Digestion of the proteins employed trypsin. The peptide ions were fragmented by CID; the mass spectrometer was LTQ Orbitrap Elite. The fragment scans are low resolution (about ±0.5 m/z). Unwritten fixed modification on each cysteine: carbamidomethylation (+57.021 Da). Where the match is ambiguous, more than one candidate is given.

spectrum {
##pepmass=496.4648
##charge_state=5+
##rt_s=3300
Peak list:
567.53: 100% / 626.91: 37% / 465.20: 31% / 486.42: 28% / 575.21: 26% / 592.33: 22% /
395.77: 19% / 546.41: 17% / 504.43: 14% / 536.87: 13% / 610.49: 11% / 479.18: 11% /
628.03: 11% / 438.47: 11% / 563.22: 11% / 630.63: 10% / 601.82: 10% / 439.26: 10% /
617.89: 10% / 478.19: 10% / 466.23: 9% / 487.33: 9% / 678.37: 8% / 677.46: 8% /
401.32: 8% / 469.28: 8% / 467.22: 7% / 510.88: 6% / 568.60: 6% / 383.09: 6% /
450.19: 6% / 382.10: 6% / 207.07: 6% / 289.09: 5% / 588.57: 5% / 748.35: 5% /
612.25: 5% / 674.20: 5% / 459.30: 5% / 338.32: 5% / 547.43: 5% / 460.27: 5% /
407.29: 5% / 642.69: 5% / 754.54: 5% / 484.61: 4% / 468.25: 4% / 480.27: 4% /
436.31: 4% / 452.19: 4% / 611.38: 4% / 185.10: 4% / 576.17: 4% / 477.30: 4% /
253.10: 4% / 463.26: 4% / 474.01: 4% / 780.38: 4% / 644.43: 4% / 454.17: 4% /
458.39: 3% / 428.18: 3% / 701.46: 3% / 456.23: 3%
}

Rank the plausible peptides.
  IVHDYKDIFKQATEDRLTSAK (confident, 99%)

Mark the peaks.
* 395.77 = y7(2+)
* 546.41 = y10(2+) +ATE
* 610.49 = y11(2+) +Q
* 536.87 = y14(3+) +IFK
* 575.21 = y15(3+) +D
* 617.89 = y16(3+) +K
* 465.20 = b4
* 630.63 = b10(2+)
* 466.23 = b4+i

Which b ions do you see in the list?
b4 and b10.

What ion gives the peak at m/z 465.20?
That's b4 at m/z 465.20, in other words the first 4 residues (IVHD), charge 1+.

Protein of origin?
Histone acetyltransferase p300 (EP300, Q09472), residues 1479 to 1499.

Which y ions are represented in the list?
y7, y10, y11, y14, y15 and y16.